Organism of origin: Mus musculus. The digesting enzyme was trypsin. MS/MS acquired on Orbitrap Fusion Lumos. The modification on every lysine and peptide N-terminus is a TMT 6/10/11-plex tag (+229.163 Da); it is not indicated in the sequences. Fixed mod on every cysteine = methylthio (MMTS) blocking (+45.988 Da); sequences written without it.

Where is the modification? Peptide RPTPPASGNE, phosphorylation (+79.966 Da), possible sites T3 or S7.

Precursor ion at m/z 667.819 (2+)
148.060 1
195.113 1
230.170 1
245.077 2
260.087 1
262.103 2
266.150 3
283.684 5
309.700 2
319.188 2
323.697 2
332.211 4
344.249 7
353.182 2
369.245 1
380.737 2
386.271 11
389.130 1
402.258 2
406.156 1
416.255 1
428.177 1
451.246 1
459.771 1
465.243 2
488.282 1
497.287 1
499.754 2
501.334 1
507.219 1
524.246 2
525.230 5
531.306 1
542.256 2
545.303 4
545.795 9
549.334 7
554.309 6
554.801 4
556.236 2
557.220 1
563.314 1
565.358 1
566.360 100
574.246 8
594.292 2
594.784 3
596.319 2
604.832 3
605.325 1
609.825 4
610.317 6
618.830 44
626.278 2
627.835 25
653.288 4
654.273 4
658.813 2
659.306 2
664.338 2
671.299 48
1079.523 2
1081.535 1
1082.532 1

The observation of b6++ at 465.243, y6 at 574.246 and y7 at 671.299 is consistent with T3 and inconsistent with S7. The modified site is T3, giving RPT[+79.9663]PPASGNE.

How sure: confident
Fragment annotation: b3-H3PO4 at 566.360, y7 at 671.299, prec-H3PO4++ at 618.830, b1 at 386.271, y6 at 574.246, y7-H2O at 653.288, b9-H3PO4++ at 545.303, y7-NH3 at 654.273, int PPA at 266.150, b6++ at 465.243, int PPASGN at 524.246, b3 at 664.338, b9++ at 594.292, y2-NH3 at 245.077, b5-H3PO4++ at 380.737, prec-H2O++ at 658.813, prec-NH3++ at 659.306, y2 at 262.103, b7-H2O++ at 499.754, int PPAS at 353.182, y6-H2O at 556.236, cleaved tag at 230.170, b6-H3PO4++ at 416.255, b8-H3PO4++ at 488.282, y1 at 148.060, int PP at 195.113, b7-H3PO4++ at 459.771, y4-NH3 at 389.130, y6-NH3 at 557.220, y4 at 406.156